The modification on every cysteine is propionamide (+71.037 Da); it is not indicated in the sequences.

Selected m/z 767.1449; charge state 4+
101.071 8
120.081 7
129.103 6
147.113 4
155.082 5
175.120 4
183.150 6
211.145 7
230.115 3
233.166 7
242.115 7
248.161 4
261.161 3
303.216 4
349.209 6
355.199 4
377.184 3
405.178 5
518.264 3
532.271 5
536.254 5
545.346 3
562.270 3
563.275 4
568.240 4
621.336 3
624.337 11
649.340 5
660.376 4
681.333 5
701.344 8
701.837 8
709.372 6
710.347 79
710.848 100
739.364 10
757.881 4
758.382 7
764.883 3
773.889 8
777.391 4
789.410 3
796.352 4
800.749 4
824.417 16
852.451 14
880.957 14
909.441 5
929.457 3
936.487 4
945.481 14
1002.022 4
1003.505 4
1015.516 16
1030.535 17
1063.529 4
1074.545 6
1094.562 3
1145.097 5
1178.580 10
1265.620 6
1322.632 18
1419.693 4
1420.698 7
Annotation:
175.120 y1 +R
303.216 y2 +K
545.346 y4 +LE
660.376 y5 +D
789.410 y6 +E
1003.505 y8 +DV
1074.545 y9 +A
709.372 y12^2 +SQK
773.889 y13^2 +E
824.417 y14^2 +T
880.957 y15^2 +L
945.481 y16^2 +E
1002.022 y17^2 +L
1030.535 y18^2 +G
1094.562 y19^2 +Q
1145.097 y20^2 +T
261.161 b2 +FL
536.254 b4 +QM(ox)
649.340 b5 +I
777.391 b6 +Q
1063.529 b9 +TQG
764.883 y13-H2O^2
936.487 y16-H2O^2
233.166 a2
101.071 imm(Q)
120.081 imm(F)
Sequences that fit:
* FLQM(ox)IQTQGLELTESQKADVEDLEKR, probability 0.99
Modifications: oxidation on M4
Calculated mass: 3064.5387 Da
Precursor mass error: +3.8 ppm
Explained intensity: 29%
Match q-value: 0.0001
Source protein: Cell fate regulator YlbF, YheA/YmcA/DUF963 family (Controls sporulation, competence, biofilm development) (SAMN02745219_00453, A0A1M6BMU0)
Measured neutral mass: 3064.550 Da
Probable co-eluting peptide: IPGSYYLDFQTTK, charge 2, m/z 766.89; its peaks: y1 147.113, b2 211.145, y2 248.161, y3 349.209, b4 355.199, b5 518.264, y5 624.337, y6 739.364, y7 852.451, b8 909.441, y8 1015.516, y9 1178.580, y11 1322.632, y12 1419.693

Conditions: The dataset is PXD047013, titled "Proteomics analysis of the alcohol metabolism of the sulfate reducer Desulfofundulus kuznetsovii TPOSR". The sample analysed here came from Desulfofundulus sp. TPOSR. Sample conditions: strain: TPOSR (DSM 110707); genome: GCF_011393055.1; material: cells; treatment: lactate (20 mM) as electron donor; time: mid-exponential phase. The enzyme used for digestion was trypsin. Run on Orbitrap Exploris 480, fragmented with HCD.